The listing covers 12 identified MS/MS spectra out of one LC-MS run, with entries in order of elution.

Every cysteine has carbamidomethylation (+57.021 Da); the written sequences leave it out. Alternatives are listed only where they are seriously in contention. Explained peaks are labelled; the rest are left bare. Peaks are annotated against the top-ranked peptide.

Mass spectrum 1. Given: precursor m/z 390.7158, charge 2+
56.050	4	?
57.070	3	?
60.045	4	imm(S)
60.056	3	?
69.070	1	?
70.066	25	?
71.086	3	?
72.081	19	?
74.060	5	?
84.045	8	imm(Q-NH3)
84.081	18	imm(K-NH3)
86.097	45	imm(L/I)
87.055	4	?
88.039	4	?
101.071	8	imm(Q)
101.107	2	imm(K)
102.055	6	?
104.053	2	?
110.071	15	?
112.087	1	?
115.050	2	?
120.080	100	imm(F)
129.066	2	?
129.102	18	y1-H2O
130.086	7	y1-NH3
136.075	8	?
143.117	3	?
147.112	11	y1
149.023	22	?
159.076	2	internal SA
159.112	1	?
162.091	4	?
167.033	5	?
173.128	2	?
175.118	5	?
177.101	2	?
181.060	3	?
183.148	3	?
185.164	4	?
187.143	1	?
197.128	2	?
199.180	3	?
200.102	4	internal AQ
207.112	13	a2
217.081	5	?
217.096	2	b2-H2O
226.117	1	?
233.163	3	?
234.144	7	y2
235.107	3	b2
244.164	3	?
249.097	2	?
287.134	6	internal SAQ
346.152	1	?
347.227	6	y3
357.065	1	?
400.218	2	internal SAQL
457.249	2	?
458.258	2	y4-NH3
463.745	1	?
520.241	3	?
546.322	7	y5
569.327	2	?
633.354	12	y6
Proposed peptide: FSAQLSK
How sure: 0.99
Alternative assignments: none in contention

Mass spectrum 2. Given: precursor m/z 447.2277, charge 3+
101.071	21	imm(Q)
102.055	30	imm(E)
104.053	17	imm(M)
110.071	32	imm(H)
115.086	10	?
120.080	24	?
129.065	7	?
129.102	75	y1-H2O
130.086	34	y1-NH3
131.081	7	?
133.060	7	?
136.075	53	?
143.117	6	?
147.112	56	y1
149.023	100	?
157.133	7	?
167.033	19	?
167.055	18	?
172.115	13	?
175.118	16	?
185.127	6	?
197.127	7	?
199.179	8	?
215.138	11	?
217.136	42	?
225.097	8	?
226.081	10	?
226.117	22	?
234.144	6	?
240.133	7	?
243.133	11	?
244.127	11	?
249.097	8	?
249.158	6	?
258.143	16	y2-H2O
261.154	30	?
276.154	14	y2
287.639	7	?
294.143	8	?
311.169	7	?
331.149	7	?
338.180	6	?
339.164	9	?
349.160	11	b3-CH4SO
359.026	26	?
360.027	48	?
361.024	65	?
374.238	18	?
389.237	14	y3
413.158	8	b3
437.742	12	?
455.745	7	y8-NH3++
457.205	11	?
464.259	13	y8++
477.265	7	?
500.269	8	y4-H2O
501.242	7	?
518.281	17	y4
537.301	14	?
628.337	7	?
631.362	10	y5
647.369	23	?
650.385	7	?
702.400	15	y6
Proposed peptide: M(ox)QHPQALEIEK
How sure: 0.99
Alternative assignments: none in contention

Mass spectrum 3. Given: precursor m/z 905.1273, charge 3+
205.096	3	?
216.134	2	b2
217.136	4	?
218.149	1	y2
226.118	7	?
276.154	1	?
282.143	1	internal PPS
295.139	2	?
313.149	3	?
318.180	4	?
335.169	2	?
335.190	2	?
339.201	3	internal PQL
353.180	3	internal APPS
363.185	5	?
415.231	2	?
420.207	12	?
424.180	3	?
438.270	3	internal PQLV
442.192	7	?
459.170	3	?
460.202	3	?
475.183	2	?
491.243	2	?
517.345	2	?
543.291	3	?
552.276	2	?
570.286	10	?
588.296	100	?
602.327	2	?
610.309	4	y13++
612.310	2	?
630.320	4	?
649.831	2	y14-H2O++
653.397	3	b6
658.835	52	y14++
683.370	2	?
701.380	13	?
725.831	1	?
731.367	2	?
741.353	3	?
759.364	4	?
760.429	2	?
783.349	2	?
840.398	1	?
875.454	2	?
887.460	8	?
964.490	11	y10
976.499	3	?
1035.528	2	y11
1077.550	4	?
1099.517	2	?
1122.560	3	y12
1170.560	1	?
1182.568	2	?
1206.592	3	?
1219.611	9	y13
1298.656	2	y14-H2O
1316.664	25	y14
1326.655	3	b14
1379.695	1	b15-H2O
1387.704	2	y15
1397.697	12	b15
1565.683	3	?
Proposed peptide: SKPQLVSQDSGAGAAPPSAPTSTTTSAAK
How sure: 0.90
Alternative assignments: none in contention

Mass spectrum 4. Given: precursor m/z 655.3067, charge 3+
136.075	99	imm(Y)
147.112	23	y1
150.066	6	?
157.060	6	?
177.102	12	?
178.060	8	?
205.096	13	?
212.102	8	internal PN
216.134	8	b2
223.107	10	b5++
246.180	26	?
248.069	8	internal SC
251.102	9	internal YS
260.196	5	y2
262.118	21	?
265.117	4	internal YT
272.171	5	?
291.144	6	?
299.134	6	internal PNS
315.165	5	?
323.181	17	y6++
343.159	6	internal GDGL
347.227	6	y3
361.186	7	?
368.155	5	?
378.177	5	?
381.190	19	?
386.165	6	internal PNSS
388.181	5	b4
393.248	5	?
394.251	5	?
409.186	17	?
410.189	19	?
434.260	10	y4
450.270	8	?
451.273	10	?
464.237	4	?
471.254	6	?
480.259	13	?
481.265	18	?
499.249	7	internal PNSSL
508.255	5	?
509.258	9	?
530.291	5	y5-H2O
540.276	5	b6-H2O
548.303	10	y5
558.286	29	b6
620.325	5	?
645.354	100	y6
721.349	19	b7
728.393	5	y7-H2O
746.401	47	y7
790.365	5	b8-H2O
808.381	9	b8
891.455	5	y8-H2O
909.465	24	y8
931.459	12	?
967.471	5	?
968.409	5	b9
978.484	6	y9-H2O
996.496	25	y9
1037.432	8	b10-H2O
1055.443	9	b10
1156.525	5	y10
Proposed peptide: SKGDGLYSCSYTPNSSLK
How sure: 0.99
Alternative assignments: none in contention

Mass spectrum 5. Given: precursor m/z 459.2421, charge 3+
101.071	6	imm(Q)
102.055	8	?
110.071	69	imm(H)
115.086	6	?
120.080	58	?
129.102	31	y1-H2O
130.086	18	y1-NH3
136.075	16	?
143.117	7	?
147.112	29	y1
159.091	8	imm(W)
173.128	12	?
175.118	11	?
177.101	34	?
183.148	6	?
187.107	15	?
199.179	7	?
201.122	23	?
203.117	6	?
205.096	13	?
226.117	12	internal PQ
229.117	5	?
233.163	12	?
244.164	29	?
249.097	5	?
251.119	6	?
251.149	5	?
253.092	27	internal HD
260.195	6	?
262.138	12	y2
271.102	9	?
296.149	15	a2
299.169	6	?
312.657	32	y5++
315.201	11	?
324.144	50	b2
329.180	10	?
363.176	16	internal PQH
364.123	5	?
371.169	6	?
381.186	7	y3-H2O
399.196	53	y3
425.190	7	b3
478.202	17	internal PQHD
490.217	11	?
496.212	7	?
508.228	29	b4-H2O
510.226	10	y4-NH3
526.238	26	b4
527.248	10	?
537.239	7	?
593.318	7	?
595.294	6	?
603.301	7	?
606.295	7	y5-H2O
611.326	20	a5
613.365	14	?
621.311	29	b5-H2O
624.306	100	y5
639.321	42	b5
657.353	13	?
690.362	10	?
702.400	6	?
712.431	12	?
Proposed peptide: HWTTLIPQHDK
How sure: 0.99
Alternative assignments: none in contention

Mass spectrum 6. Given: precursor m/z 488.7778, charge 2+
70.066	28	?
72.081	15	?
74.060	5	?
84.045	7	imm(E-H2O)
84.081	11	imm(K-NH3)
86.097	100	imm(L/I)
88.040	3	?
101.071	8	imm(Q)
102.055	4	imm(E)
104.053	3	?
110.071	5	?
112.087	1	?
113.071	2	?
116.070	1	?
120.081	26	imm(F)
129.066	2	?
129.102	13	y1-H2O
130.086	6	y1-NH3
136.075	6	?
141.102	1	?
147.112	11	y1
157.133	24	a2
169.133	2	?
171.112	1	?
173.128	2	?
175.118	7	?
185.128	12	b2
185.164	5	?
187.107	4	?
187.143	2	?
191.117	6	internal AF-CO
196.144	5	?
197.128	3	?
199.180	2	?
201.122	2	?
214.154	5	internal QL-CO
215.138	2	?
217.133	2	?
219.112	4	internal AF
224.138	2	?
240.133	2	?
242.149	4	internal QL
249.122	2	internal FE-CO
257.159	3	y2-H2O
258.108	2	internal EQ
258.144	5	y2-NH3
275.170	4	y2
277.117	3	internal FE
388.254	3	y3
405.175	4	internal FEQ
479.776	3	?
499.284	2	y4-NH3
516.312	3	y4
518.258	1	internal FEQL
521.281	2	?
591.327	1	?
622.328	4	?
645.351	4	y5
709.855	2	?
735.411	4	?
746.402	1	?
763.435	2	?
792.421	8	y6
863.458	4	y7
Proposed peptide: LAFEQLQK
How sure: 0.99
Alternative assignments: none in contention

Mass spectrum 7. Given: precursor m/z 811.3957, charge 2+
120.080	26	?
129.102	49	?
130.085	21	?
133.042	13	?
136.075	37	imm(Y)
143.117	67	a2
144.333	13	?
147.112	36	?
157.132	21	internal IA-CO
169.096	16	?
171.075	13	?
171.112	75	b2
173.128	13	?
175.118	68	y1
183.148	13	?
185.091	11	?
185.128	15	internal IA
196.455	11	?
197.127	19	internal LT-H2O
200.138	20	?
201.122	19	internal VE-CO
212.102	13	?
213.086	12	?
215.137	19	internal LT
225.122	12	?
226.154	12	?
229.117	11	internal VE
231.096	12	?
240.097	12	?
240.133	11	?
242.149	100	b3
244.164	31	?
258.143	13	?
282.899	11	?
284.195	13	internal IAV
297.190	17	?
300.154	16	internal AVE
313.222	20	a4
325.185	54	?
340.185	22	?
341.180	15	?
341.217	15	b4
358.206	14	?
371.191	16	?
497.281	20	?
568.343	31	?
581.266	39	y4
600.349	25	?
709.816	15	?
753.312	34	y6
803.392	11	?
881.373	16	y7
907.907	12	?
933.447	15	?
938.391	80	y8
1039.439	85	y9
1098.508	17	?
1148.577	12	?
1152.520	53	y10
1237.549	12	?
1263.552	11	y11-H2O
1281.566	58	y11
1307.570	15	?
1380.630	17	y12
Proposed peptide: GIAVELTGQGDQYDR
How sure: 0.99
Alternative assignments: none in contention

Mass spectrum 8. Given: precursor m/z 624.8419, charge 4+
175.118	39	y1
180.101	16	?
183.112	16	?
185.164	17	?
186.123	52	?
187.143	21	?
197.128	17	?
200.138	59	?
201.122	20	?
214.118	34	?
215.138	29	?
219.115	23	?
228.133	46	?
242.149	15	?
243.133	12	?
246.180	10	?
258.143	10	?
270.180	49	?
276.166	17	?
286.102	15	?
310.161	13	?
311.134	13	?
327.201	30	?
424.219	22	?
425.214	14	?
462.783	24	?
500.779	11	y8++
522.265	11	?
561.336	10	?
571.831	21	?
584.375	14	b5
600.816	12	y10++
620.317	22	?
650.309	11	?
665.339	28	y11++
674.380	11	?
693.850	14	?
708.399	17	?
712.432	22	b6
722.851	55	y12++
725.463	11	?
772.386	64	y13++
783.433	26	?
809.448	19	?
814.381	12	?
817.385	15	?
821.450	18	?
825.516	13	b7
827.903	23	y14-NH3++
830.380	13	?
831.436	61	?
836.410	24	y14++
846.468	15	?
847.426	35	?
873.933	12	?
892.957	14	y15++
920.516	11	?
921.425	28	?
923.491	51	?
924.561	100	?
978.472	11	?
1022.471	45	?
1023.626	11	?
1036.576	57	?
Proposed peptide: KIQTLQLQVDEAEERELAVQR
How sure: 0.90
Alternative assignments: none in contention

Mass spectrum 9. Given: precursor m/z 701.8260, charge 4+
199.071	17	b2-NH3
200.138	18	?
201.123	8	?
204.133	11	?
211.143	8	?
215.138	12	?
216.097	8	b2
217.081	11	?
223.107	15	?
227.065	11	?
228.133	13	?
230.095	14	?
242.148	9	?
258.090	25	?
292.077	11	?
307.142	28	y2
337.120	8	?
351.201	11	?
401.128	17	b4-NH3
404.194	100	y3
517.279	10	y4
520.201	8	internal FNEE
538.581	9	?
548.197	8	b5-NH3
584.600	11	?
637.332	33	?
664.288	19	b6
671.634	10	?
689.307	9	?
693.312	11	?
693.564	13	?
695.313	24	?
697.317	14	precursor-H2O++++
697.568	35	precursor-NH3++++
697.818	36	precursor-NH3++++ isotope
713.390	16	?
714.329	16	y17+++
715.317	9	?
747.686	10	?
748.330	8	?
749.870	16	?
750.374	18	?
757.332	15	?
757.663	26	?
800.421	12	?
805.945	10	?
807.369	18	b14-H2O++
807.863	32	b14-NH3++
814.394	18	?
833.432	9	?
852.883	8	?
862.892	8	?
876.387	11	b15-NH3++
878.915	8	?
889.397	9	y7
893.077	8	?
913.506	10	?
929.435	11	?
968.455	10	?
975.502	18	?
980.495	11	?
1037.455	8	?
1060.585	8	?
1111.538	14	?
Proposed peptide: QSSDFVHLGRYPEDHFNEEIPCK
How sure: 0.90
Alternative assignments: none in contention

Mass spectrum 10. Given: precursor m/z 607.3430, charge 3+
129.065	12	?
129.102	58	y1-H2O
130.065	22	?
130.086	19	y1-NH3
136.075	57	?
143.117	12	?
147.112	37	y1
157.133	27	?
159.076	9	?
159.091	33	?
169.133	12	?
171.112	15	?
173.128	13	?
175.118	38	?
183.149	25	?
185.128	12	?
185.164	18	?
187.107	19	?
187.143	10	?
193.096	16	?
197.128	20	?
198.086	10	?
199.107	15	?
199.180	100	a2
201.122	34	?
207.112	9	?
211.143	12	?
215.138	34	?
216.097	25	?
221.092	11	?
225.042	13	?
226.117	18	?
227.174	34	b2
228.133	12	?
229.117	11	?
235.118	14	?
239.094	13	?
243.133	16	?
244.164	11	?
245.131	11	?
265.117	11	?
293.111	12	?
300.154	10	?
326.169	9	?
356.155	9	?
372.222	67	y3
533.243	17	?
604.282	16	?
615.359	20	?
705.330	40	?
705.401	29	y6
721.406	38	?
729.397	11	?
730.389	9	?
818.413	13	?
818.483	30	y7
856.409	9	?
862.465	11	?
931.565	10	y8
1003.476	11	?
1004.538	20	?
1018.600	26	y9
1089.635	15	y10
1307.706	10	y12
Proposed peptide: IINTASMASLIVPHPQK
How sure: 0.99
Alternative assignments: none in contention

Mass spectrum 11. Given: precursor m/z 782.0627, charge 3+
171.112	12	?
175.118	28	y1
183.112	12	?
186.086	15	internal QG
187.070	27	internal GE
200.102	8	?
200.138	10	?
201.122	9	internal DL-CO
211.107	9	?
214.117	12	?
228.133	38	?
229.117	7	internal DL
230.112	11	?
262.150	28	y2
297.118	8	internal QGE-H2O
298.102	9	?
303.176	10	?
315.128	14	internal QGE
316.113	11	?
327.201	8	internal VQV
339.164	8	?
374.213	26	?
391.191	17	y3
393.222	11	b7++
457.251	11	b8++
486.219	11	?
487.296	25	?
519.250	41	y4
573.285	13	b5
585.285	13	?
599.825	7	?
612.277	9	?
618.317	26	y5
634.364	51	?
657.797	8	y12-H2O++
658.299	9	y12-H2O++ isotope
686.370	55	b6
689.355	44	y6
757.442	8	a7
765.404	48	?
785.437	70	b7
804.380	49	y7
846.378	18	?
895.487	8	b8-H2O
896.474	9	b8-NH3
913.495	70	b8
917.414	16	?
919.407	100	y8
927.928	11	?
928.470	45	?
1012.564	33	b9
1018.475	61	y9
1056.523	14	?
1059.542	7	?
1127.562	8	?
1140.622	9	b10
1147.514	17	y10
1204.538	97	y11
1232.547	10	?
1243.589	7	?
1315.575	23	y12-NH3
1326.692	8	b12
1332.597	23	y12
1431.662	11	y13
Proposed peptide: KLESDLVQVQGEVDDAVQESR
How sure: 0.99
Alternative assignments: none in contention
Probable co-eluting peptide: AVGEEVTQGQTDAQYMFLAQR (3+), giving b2 171.112, b3 228.133, y2 303.176, y3 374.213, b5 486.219, y4 487.296, b6 585.285, y5 634.364, y6 765.404, y7 928.470, y8 1056.523, y9 1127.562

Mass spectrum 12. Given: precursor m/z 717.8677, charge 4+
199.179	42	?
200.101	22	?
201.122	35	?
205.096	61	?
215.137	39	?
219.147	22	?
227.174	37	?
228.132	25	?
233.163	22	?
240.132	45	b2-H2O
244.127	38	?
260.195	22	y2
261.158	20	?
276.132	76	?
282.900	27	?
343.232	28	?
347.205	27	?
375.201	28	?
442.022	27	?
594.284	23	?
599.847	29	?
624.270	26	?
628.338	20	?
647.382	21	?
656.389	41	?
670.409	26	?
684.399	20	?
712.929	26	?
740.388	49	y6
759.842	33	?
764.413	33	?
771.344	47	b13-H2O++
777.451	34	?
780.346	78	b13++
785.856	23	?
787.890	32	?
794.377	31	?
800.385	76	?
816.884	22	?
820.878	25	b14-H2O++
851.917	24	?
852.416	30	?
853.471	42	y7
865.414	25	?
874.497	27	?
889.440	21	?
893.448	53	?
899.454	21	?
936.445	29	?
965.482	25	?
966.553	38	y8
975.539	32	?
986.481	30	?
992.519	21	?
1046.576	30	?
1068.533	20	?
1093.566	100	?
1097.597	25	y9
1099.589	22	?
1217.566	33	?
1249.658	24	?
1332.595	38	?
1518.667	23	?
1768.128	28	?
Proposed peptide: EKVEGELRDICDDVLMLLDDHLIK
How sure: 0.90
Alternative assignments: none in contention

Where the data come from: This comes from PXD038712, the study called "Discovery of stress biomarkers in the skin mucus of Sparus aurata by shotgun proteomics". The sample analysed here came from Sparus aurata. The sample: material: skin mucus; treatment: hypoxia. Digestion was done with trypsin. Spectrometer: Q Exactive.